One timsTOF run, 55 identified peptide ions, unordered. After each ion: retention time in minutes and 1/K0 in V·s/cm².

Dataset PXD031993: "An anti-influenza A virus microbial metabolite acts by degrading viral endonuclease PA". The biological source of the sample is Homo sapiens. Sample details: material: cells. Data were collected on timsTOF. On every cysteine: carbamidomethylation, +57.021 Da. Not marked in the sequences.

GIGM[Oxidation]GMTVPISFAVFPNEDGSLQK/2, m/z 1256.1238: 80.4 min, 1/K0 1.332
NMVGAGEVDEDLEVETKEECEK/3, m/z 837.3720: 40.2 min, 1/K0 1.033
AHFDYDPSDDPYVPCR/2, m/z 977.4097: 38.7 min, 1/K0 1.144
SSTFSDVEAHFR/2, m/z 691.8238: 37.4 min, 1/K0 1.019
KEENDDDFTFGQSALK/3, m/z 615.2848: 38.1 min, 1/K0 0.853
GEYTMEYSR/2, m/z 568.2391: 19.2 min, 1/K0 0.907
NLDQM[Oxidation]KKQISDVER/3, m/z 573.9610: 36.5 min, 1/K0 0.900
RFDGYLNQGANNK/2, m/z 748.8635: 18.3 min, 1/K0 1.012
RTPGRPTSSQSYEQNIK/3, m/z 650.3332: 8.3 min, 1/K0 0.904
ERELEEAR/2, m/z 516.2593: 7.3 min, 1/K0 0.864
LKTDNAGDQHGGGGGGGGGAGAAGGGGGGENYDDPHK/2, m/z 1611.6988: 7.3 min, 1/K0 1.319
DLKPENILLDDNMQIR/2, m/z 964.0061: 62.8 min, 1/K0 1.186
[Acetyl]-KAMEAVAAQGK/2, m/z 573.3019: 13.7 min, 1/K0 0.897
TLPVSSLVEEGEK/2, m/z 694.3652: 46.4 min, 1/K0 0.989
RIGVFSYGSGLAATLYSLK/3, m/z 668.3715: 75.5 min, 1/K0 0.982
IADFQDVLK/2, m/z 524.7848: 49.8 min, 1/K0 0.846
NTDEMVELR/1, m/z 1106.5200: 27.8 min, 1/K0 1.198
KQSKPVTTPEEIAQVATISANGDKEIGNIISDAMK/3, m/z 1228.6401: 72.7 min, 1/K0 1.236
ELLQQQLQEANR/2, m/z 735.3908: 32.2 min, 1/K0 1.020
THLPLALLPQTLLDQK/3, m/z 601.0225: 76.8 min, 1/K0 0.917
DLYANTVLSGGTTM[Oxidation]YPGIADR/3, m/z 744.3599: 60.1 min, 1/K0 0.928
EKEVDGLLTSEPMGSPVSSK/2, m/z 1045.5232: 42.4 min, 1/K0 1.193
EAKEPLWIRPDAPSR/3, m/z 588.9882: 31.7 min, 1/K0 0.924
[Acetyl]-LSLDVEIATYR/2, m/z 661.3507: 78.0 min, 1/K0 0.990
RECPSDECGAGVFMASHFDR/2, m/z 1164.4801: 37.5 min, 1/K0 1.244
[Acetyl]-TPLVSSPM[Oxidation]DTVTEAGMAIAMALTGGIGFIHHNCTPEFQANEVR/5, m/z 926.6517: 89.6 min, 1/K0 1.084
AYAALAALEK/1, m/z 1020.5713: 43.1 min, 1/K0 1.215
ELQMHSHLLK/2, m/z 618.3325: 17.4 min, 1/K0 0.956
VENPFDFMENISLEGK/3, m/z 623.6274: 50.6 min, 1/K0 0.877
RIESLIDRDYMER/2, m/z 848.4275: 34.2 min, 1/K0 1.088
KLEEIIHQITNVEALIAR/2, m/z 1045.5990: 79.9 min, 1/K0 1.288
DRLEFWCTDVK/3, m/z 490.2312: 49.0 min, 1/K0 0.781
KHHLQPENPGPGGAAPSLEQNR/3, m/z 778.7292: 13.0 min, 1/K0 0.932
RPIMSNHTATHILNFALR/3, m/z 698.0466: 42.0 min, 1/K0 0.975
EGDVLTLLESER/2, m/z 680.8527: 74.3 min, 1/K0 0.977
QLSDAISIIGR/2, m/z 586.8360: 53.3 min, 1/K0 0.926
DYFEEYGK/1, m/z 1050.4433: 31.7 min, 1/K0 1.224
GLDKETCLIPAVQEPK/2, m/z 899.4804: 42.8 min, 1/K0 1.144
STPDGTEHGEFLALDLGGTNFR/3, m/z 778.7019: 64.2 min, 1/K0 0.935
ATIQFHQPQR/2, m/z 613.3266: 16.3 min, 1/K0 0.941
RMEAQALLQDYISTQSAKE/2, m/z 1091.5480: 58.7 min, 1/K0 1.248
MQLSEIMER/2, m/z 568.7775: 45.2 min, 1/K0 0.910
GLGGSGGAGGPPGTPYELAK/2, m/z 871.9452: 38.3 min, 1/K0 1.135
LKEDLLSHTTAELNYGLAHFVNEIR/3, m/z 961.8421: 80.1 min, 1/K0 1.080
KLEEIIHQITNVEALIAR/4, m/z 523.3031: 79.9 min, 1/K0 0.836
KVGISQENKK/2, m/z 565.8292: 4.5 min, 1/K0 0.889
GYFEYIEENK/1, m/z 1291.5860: 44.8 min, 1/K0 1.312
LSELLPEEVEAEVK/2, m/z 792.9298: 60.6 min, 1/K0 1.066
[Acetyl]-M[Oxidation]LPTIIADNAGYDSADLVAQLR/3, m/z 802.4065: 69.4 min, 1/K0 0.905
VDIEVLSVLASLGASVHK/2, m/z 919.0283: 86.8 min, 1/K0 1.234
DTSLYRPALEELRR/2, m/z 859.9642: 39.7 min, 1/K0 1.106
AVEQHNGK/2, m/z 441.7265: 8.1 min, 1/K0 0.790
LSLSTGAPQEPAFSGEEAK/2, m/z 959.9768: 43.4 min, 1/K0 1.146
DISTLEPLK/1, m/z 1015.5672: 43.6 min, 1/K0 1.209
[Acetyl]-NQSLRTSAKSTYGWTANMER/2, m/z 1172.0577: 71.1 min, 1/K0 1.272